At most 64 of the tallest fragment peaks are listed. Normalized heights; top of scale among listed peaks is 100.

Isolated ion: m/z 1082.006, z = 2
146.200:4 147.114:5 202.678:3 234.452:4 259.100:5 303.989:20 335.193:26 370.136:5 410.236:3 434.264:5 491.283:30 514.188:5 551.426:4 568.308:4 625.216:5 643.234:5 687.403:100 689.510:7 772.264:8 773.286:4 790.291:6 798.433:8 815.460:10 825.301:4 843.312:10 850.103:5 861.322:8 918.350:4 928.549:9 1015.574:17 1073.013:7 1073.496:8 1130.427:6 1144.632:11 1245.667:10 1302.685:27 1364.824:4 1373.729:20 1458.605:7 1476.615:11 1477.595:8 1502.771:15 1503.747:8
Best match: GGSGEGSEEAGTESLQPVGVSTK
Assignment confidence: very strong, 99%
Modified residues: none | Calculated monoisotopic mass: 2161.9975 Da | Intensity explained: 82% | Bond coverage: 14 of 22 | Organism: Bos taurus
Ion assignments: 147.114 (y1), 259.100 (b4), 335.193 (y3), 370.136 (b5-H2O), 434.264 (y4), 491.283 (y5), 514.188 (b7-H2O), 643.234 (b8-H2O), 687.403 (y7), 772.264 (b9-H2O), 790.291 (b9), 798.433 (y8-NH3), 815.460 (y8), 843.312 (b10-H2O), 861.322 (b10), 918.350 (b11), 928.549 (y9), 1015.574 (y10), 1073.013 (p-H2O^2), 1073.496 (p-NH3^2), 1130.427 (b13-H2O), 1144.632 (y11), 1245.667 (y12), 1302.685 (y13), 1373.729 (y14), 1458.605 (b16-H2O), 1476.615 (b16), 1502.771 (y15)

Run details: The sample derives from Bos taurus. Experimental condition: material: hypothalamic arcuate nucleus. Peptides were generated by digestion with trypsin. Fragmentation by HCD; spectra measured on Q Exactive HF.